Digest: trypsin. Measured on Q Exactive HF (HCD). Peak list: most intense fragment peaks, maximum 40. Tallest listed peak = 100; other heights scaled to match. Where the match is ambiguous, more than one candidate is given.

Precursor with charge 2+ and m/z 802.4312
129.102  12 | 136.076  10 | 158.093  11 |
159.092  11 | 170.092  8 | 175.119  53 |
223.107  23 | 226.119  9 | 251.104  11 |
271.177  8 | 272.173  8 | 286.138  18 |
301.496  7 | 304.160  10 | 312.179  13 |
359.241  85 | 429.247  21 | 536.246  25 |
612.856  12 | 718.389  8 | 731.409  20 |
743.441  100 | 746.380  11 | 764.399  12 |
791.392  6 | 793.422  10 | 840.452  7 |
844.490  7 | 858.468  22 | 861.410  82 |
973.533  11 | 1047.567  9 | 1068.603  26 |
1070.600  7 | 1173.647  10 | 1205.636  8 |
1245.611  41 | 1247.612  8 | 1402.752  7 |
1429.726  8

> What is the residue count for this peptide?
A total of 14 residues.

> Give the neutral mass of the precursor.
With 1.00728 as the proton mass, (m/z − 1.00728) × 2 = 1602.848 Da.

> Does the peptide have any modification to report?
Yes, record deamidation on N7.

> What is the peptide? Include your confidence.
SYERPLN(+0.98)GVIDALR
Conf.: 0.99
Other possibilities: n/a

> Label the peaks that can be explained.
175.119 is y1+ +R | 359.241 is y3+ +AL | 743.441 is y7+ | 858.468 is y8+ +N(+0.98) | 1068.603 is y10+ +PL | 612.856 is y11++ +R | 251.104 is b2+ +SY | 536.246 is b4+ +ER | 746.380 is b6+ +PL | 861.410 is b7+ +N(+0.98) | 1245.611 is b11+ | 1429.726 is b13+ +AL | 158.093 is y1-NH3+ | 271.177 is y2-NH3+ | 840.452 is y8-H2O+ | 223.107 is a2+ | 718.389 is a6+ | 793.422 is parent-H2O++ | 286.138 is int. LN(+0.98)G | 136.076 is immonium Y

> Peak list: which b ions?
b2, b4, b6, b7, b11 and b13.